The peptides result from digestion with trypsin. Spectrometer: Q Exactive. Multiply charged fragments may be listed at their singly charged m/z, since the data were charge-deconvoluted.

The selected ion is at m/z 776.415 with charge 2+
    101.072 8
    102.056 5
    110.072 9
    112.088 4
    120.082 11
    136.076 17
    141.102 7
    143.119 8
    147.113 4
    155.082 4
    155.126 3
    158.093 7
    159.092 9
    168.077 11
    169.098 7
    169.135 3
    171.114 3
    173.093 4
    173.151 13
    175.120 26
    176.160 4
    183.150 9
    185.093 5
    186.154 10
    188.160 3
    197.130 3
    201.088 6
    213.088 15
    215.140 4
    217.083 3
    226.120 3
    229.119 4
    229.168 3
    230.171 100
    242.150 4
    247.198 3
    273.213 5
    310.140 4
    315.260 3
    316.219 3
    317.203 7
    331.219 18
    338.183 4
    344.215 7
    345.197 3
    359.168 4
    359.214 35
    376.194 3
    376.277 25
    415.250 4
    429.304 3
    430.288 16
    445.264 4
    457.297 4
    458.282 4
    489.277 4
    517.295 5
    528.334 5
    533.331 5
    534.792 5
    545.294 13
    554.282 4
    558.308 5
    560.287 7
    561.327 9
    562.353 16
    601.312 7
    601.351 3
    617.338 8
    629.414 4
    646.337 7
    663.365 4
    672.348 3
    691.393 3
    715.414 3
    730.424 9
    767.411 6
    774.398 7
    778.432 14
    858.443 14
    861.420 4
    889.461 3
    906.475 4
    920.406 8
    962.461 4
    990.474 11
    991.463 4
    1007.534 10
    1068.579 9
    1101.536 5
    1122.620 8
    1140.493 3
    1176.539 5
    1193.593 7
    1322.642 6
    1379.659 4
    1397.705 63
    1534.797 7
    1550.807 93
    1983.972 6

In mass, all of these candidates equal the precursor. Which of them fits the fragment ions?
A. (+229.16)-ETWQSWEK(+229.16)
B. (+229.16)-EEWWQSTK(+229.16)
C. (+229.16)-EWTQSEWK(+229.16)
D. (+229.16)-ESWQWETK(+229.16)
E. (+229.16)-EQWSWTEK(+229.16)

C. Matching b and y ions: 10 for A, 4 for B, 14 for C, 4 for D and 4 for E.

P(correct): 0.99
Identified fragments: imm(Q) (101.07), imm(E) (102.06), imm(W) (159.09), tag ion (230.17), a1 (331.22), b1 (359.21), y1 (376.28), a2 (517.30), b2 (545.29), y2 (562.35), b3 (646.34), y3 (691.39), p-H2O++ (767.41), b4 (774.40), y4 (778.43), b5 (861.42), y5-NH3 (889.46), y5 (906.48), b6 (990.47), y6 (1007.53), b7 (1176.54), y7 (1193.59)